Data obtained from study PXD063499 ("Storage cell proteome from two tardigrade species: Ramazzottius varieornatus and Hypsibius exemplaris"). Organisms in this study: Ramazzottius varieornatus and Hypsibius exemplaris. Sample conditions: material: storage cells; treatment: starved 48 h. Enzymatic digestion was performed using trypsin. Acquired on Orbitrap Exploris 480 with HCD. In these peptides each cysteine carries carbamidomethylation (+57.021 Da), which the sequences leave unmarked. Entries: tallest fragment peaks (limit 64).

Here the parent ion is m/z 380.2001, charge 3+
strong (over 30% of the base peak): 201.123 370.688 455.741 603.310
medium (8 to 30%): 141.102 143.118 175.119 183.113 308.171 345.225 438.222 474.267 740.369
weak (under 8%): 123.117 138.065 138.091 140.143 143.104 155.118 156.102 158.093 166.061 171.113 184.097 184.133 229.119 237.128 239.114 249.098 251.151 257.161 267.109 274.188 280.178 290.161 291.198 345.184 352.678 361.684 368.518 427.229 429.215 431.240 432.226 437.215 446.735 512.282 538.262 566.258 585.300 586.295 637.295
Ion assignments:
175.119: y1
274.188: y2
345.225: y3
474.267: y4
603.310: y5
740.369: y6
370.688: y6(2+)
427.229: y7(2+)
455.741: y8(2+)
512.282: y9(2+)
229.119: b2
158.093: y1-NH3
257.161: y2-NH3
585.300: y5-H2O
361.684: y6-H2O(2+)
446.735: y8-H2O(2+)
201.123: a2
143.118: int. LG-CO
171.113: int. LG
239.114: int. HE-CO
249.098: int. HE-H2O
251.151: int. IH
267.109: int. HE
308.171: int. GIH
437.215: int. GIHE
ID: DLGIHEEAVR [very high]
PTMs: none
Mass error: +0.6 ppm
Share of listed intensity explained: 82%
Bond coverage: 9 of 9
Protein's organism: Ramazzottius varieornatus
Neutral mass: 1137.578 Da